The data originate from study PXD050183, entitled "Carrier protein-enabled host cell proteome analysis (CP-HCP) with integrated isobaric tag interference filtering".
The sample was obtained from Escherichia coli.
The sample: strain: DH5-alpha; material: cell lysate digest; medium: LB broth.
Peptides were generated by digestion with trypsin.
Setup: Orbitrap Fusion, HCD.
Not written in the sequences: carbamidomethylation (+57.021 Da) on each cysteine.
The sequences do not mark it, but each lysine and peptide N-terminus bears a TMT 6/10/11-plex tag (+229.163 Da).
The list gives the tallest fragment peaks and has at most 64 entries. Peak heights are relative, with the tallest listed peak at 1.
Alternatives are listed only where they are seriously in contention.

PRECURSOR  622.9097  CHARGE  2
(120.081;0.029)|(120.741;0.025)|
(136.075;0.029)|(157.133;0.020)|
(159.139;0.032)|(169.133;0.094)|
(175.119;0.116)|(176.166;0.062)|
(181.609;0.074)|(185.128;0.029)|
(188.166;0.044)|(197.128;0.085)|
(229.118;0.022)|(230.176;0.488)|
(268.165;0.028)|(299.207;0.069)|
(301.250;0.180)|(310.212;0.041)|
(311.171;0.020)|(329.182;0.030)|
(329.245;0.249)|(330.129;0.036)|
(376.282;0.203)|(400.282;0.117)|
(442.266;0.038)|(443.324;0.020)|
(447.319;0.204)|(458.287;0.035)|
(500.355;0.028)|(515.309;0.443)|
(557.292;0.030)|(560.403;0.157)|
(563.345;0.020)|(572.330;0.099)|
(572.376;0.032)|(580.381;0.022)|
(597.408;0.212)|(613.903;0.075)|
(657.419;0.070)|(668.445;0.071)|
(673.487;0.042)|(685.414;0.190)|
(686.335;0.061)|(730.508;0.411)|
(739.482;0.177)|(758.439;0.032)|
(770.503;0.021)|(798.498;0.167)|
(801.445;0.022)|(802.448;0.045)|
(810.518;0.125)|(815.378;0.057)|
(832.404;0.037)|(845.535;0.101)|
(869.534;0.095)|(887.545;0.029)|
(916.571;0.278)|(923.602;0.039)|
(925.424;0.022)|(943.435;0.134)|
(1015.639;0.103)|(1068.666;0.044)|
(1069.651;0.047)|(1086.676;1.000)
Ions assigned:
376.282,y(1)
447.319,y(2)
560.403,y(3)
673.487,y(4)
730.508,y(5)
845.535,y(6)
916.571,y(7)
329.245,b(1)
400.282,b(2)
515.309,b(3)
572.330,b(4)
685.414,b(5)
798.498,b(6)
869.534,b(7)
301.250,a(1)
657.419,a(5)
770.503,a(6)
613.903,prec-H2O^2+
157.133,int LA-CO
185.128,int LA
Possible peptides: {"VADGLLAK": 0.99}
Elemental formula: C51[13C]8H103N11[15N]2O15
Theoretical neutral mass: 1243.7906 Da
Bonds covered: 7 of 7
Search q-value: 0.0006
Protein match: Phytase AppA (appA, P07102)
Taxon: Escherichia coli
Order not shown by the fragments: none